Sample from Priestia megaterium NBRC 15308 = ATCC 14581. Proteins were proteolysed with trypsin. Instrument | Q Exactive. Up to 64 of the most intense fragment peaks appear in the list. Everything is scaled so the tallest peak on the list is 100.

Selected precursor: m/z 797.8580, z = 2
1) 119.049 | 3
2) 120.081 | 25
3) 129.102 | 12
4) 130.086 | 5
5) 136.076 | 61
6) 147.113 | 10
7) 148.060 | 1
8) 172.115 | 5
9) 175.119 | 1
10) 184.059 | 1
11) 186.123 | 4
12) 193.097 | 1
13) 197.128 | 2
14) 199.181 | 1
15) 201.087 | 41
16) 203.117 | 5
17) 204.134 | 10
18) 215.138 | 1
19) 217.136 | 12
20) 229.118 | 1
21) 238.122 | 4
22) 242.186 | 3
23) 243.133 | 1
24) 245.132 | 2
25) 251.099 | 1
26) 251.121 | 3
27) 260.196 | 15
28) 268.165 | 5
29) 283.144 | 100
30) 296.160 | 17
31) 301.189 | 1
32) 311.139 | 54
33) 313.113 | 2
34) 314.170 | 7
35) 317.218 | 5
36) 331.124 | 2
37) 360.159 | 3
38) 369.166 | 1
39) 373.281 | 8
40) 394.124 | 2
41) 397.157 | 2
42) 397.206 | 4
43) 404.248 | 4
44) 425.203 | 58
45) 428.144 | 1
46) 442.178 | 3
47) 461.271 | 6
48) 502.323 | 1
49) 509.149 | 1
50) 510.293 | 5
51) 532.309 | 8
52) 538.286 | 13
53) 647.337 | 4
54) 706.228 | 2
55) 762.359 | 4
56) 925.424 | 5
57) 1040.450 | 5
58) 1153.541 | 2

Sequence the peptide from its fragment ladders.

The neutral mass is 1593.701 Da for the 2+ precursor at m/z 797.8580.

Take water plus a proton (19.018) as the start and read the y series from the C-terminus:
y1 147.113: +128.095 = K
y2 204.134: +57.021 = G
y3 317.218: +113.084 = L/I
y4 404.248: +87.030 = S
y5 461.271: +57.023 = G
y6 532.309: +71.038 = A
y7 647.337: +115.028 = D
y8 762.359: +115.022 = D
y9 925.424: +163.065 = Y
y10 1040.450: +115.026 = D
y11 1153.541: +113.091 = L/I
Subtract the last y ion from the whole peptide (MH+): 441.17 = an unresolved gap

b series from the N-terminal end, starting value H+ (1.007):
b2 311.139: +310.132 = a gap consistent with F + Y
b3 442.178: +131.039 = M

Together the steps give <gap 310.132>MLDYDDAGSLGK, with each open stretch written as its mass. L stands for leucine or isoleucine, which have the same mass.

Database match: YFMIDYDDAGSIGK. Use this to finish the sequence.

YF accounts for the 310.132 gap (calc. 310.132).
The peptide's calculated mass is 1593.702 Da.

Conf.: 99%
Interpreted peaks:
120.081,imm. F
129.102,y1-H2O
130.086,y1-NH3
136.076,imm. Y
147.113,y1
186.123,y2-H2O
204.134,y2
217.136,MI-CO internal
229.118,ID internal
245.132,MI internal
283.144,a2
311.139,b2
317.218,y3
331.124,DAGS internal
360.159,MID internal
394.124,DYD internal
404.248,y4
442.178,b3
461.271,y5
509.149,DYDD internal
532.309,y6
647.337,y7
762.359,y8
925.424,y9
1040.450,y10
1153.541,y11